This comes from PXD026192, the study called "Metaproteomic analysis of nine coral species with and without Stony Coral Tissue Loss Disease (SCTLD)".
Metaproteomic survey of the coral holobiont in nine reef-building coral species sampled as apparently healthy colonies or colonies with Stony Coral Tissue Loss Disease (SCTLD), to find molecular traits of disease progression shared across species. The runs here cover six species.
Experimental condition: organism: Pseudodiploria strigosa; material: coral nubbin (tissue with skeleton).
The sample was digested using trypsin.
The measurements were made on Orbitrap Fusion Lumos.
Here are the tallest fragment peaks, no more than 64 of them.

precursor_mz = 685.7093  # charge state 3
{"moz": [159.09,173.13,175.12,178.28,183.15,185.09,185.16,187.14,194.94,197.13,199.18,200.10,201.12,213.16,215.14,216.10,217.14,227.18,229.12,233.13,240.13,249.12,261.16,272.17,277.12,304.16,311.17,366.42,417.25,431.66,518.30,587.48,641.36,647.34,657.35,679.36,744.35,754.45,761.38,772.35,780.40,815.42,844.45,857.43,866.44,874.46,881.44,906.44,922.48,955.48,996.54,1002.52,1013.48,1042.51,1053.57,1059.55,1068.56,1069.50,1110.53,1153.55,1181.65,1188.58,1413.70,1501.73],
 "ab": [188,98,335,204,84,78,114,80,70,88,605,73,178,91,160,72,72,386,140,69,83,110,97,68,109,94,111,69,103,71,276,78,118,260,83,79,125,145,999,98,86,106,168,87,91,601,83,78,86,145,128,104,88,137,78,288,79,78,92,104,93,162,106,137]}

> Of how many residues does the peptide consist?
The peptide is 18 residues long.

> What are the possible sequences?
{"LLAQKAELEGQLNETLER": "confident"}

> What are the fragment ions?
m/z 175.12: y_1
m/z 187.14: internal-TL-CO
m/z 197.13: internal-TL-H2O
m/z 199.18: a_2
m/z 200.10: internal-AQ
m/z 215.14: internal-TL
m/z 227.18: b_2
m/z 304.16: y_2
m/z 417.25: y_3
m/z 518.30: y_4
m/z 647.34: y_5
m/z 744.35: y_6-NH3
m/z 754.45: b_7
m/z 761.38: y_6
m/z 815.42: y_14(2+)
m/z 857.43: y_7-NH3
m/z 874.46: y_7
m/z 1002.52: y_8
m/z 1042.51: y_9-NH3
m/z 1059.55: y_9
m/z 1181.65: b_11
m/z 1188.58: y_10
m/z 1413.70: y_12-NH3
m/z 1501.73: y_13

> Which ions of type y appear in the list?
y1, y2, y3, y4, y5, y6, y7, y8, y9, y10, y13 and y14.